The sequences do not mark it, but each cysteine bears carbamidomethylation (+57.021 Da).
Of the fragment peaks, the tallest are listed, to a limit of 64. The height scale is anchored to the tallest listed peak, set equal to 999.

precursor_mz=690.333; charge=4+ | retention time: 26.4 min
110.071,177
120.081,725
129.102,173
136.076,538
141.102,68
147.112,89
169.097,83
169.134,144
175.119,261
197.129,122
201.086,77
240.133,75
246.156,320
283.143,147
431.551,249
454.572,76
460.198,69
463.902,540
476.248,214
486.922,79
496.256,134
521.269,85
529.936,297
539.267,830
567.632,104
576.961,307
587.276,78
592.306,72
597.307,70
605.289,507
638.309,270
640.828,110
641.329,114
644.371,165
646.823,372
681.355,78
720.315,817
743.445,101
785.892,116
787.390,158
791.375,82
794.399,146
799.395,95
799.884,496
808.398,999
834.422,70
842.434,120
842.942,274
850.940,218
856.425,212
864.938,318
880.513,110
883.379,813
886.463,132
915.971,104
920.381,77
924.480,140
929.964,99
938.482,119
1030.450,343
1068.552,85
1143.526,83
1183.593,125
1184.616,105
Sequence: MASRGRRPEHGGPPELFYDETEAR
Estimated confidence: almost certain
Could also be: n/a
Mods: none; Chemical formula: C117H180N38O38S; Backbone bonds with an ion: 12 of 23; Order not fixed by the main ion series: M1-E9, H10-G12, T21-E22
What each peak is: 175.119 y1 | 246.156 y2 | 476.248 y4 | 605.289 y5 | 720.315 y6 | 883.379 y7 | 1030.450 y8 | 1143.526 y9 | 521.269 b9²⁺ | 646.823 b12²⁺ | 431.551 b12³⁺ | 463.902 b13³⁺ | 496.256 b14³⁺ | 808.398 b15²⁺ | 539.267 b15³⁺ | 864.938 b16²⁺ | 576.961 b16³⁺ | 938.482 b17²⁺ | 587.276 y5-H2O | 641.329 b6-H2O | 638.309 b12-NH3²⁺ | 799.395 b15-H2O²⁺ | 799.884 b15-NH3²⁺ | 856.425 b16-NH3²⁺ | 929.964 b17-NH3²⁺ | 201.086 EA internal | 110.071 Imm-H | 120.081 Imm-F | 136.076 Imm-Y

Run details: Experimental condition: run type: standard. Fragmentation mode: HCD. Origin: chemical peptide synthesis.